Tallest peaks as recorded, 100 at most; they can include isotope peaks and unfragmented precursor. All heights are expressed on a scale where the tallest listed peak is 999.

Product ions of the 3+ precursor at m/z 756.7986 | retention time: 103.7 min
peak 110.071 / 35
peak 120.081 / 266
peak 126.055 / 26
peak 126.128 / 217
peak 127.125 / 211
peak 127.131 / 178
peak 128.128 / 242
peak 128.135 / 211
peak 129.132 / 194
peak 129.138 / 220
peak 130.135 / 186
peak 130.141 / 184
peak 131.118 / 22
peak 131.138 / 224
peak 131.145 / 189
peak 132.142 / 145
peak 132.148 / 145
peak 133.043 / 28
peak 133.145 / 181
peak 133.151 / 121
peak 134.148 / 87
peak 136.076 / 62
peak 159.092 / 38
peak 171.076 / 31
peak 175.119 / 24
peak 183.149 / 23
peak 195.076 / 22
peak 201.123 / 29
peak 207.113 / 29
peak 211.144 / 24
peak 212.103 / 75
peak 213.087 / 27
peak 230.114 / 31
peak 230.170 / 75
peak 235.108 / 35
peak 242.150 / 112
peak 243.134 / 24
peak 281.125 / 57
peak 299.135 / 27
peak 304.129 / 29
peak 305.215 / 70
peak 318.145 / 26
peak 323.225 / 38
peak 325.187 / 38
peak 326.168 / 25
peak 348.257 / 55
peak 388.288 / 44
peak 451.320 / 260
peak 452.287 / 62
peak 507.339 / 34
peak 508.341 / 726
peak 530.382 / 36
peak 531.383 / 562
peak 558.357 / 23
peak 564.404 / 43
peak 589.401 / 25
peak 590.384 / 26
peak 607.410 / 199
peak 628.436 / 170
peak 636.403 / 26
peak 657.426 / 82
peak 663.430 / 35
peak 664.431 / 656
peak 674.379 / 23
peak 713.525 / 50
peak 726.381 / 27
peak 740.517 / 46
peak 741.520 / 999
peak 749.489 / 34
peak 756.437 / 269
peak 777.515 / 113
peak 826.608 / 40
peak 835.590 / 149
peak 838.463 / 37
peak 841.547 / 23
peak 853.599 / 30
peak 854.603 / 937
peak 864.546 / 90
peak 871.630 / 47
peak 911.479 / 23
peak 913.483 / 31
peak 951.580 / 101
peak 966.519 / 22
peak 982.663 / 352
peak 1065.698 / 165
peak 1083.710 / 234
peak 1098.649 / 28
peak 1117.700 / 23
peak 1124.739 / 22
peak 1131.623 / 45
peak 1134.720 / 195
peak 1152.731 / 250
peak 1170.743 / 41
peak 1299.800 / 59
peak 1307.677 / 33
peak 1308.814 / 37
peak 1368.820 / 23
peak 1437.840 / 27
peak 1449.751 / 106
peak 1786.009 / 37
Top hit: (tmtpro)-LLPLLQTSFSSLGVGK(tmtpro) (confidence 99%)
Share of listed intensity explained: 81%; Bond coverage: 14 of 15; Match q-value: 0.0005; Order not shown by the fragments: L1-L2
Ions assigned:
mz,ion
120.081,imm F
126.128,reporter ion
127.125,reporter ion
127.131,reporter ion
128.128,reporter ion
128.135,reporter ion
129.132,reporter ion
129.138,reporter ion
130.135,reporter ion
130.141,reporter ion
131.138,reporter ion
131.145,reporter ion
132.142,reporter ion
132.148,reporter ion
133.145,reporter ion
133.151,reporter ion
134.148,reporter ion
183.149,internal LP-CO
201.123,internal SL
207.113,internal SF-CO
211.144,internal LP
212.103,internal QT-H2O
230.114,internal QT
235.108,internal SF
242.150,internal LQ
305.215,whole tag
451.320,y1
452.287,internal PLLQ
508.341,y2
531.383,b2
589.401,y3-H2O
590.384,y3-NH3
607.410,y3
628.436,b3
664.431,y4
713.525,a4
741.520,b4
777.515,y5
826.608,a5
854.603,b5
864.546,y6
951.580,y7
982.663,b6
1065.698,b7-H2O
1083.710,b7
1098.649,y8
1152.731,b8-H2O
1170.743,b8
1299.800,b9-H2O

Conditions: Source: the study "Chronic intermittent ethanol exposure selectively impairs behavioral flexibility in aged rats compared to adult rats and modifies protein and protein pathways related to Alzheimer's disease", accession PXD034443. The sample derives from Rattus norvegicus. Recorded for this sample: material: hippocampus; time: young adult (8 weeks old at start); tmt mix: ethanol gavage and water gavage rats; fraction: 13. Digestion was done with trypsin. Tandem mass spectra were obtained on Q Exactive HF.